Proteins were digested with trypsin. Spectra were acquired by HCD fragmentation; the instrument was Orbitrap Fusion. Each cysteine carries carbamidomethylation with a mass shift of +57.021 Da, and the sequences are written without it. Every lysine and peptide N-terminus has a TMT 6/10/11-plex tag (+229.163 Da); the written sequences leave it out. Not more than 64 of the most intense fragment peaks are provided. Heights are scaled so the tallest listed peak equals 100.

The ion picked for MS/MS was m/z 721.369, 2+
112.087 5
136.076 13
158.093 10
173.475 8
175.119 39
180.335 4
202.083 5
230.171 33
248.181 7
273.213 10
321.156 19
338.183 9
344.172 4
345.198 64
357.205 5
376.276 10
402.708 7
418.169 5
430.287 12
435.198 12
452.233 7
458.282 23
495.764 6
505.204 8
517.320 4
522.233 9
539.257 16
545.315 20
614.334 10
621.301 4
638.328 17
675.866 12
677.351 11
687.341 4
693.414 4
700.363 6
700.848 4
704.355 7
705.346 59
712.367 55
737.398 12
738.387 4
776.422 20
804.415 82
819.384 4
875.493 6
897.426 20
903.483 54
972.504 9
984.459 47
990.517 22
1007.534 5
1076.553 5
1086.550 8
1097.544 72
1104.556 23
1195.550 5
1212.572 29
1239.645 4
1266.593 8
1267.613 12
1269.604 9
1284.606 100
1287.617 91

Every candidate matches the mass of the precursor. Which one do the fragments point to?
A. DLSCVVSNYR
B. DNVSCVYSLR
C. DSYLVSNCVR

Final answer: A, DLSCVVSNYR. The number of matched b and y ions is 17 for A, 4 for B and 4 for C.

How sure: 99%
What each peak is: 112.087 (imm R-NH3); 136.076 (imm Y); 158.093 (y1-NH3+); 175.119 (y1+); 202.083 (internal SN); 230.171 (whole tag); 321.156 (y2-NH3+); 338.183 (y2+); 345.198 (b1+); 430.287 (a2+); 435.198 (y3-NH3+); 458.282 (b2+); 517.320 (a3+); 522.233 (y4-NH3+); 539.257 (y4+); 545.315 (b3+); 621.301 (y5-NH3+); 638.328 (y5+); 677.351 (a4+); 687.341 (b4-H2O+); 705.346 (b4+); 712.367 (precursor-H2O++); 737.398 (y6+); 776.422 (a5+); 804.415 (b5+); 875.493 (a6+); 897.426 (y7+); 903.483 (b6+); 972.504 (b7-H2O+); 984.459 (y8+); 990.517 (b7+); 1086.550 (b8-H2O+); 1097.544 (y9+); 1104.556 (b8+); 1267.613 (b9+)